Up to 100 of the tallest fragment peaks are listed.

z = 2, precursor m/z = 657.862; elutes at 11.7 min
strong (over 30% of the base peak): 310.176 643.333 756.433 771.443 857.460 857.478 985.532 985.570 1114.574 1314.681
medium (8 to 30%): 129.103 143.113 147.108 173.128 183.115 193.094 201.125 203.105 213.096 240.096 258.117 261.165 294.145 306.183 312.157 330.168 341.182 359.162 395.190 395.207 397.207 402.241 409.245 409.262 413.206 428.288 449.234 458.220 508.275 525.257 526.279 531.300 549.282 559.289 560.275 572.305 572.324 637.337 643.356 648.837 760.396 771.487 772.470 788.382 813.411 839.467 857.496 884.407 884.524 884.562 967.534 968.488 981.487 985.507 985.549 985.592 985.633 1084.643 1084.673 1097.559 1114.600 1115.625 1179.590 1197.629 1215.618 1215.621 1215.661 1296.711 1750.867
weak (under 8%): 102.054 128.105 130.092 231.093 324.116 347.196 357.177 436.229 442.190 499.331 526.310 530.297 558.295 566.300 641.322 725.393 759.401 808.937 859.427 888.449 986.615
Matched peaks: 310.176 [y(2)]; 409.245 [y(3)]; 572.305 [y(4)]; 643.356 [y(5)]; 756.433 [y(6)]; 857.478 [y(7)]; 985.532 [y(8)]; 1114.574 [y(9)]; 1215.621 [y(10)]; 201.125 [b(2)]; 330.168 [b(3)]; 458.220 [b(4)]; 129.103 [y(1)-H2O]; 839.467 [y(7)-H2O]; 967.534 [y(8)-H2O]; 1097.559 [y(9)-NH3]; 549.282 [y(9)-NH3++]; 1197.629 [y(10)-H2O]; 183.115 [b(2)-H2O]; 312.157 [b(3)-H2O]; 725.393 [b(7)-H2O]; 888.449 [b(8)-H2O]; 173.128 [a(2)]; 648.837 [precursor-H2O++]; 102.054 [imm. E]
Candidates:
- VTEQTLAYVYK (probable)
Mods: none
Formula: C61H95N13O19
Share of listed intensity explained: 32%
Bonds covered: 9 of 10
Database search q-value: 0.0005
Source protein: Fructose-bisphosphate aldolase (A0A0K0DUQ0)
Residues whose order the peaks leave open: Y10-K11

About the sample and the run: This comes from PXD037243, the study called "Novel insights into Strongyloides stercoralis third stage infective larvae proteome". Source organism: Strongyloides stercoralis. The study characterises the proteome of Strongyloides stercoralis infective third-stage larvae (iL3) cultured from the stool of an infected person. Identified proteins were annotated by GO and InterPro terms and screened for low homology and predicted B-cell epitopes to propose serodiagnostic candidates. There is no comparison between conditions. Recorded for this sample: material: infective third-stage larvae (iL3); time: 3 days agar plate culture; extract: RapiGest SF in TEAB lysate, tryptic digest. Proteolysis was carried out with trypsin. The data come from TripleTOF 5600.